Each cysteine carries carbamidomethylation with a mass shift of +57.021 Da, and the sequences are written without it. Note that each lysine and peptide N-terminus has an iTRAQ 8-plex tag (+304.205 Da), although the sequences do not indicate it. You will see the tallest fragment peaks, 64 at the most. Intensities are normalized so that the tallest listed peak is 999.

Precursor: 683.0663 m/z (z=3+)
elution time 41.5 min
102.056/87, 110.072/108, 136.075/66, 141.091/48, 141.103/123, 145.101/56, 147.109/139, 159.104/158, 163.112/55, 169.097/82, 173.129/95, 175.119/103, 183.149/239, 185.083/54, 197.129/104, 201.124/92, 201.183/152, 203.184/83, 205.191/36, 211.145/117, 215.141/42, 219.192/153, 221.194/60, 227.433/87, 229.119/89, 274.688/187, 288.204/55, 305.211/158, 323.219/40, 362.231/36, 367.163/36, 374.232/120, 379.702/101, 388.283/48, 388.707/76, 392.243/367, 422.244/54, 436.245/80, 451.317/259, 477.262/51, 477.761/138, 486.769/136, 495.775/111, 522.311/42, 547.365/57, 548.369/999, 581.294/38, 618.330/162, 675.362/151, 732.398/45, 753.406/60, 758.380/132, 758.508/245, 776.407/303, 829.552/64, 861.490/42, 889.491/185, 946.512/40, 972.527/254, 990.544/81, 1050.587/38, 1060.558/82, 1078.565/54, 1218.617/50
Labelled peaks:
- 451.317: y1 +K
- 548.369: y2 +P
- 274.688: y2²⁺
- 758.508: y4 +PL
- 829.552: y5 +A
- 392.243: b1 +S
- 675.362: b4 +PEG
- 776.407: b5 +T
- 889.491: b6 +L
- 990.544: b7 +T
- 972.527: b7-H2O
- 861.490: a6
- 141.103: internal AP-CO
- 169.097: internal AP
- 173.129: internal TV-CO
- 183.149: internal PL-CO
- 201.124: internal TV
- 211.145: internal PL
- 229.119: internal VE
- 102.056: imm(E)
- 305.211: cleaved tag
Putative peptide: SPEGTLTVEAPLPK [99%]
Modified residues: only the fixed ones | Elemental formula: C78[13C]14H155N21[15N]2O28 | Neutral mass: 2046.177 Da | Peptide ends: one end was not made by the enzyme

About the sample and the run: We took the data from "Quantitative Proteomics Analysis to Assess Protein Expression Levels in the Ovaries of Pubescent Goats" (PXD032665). Biological source: Capra hircus. The sample: strain: Anhui white goat; material: ovary; itraq mix: prepubertal and pubertal ovaries. Digestion of the proteins employed trypsin. Analysis was carried out on Q Exactive HF.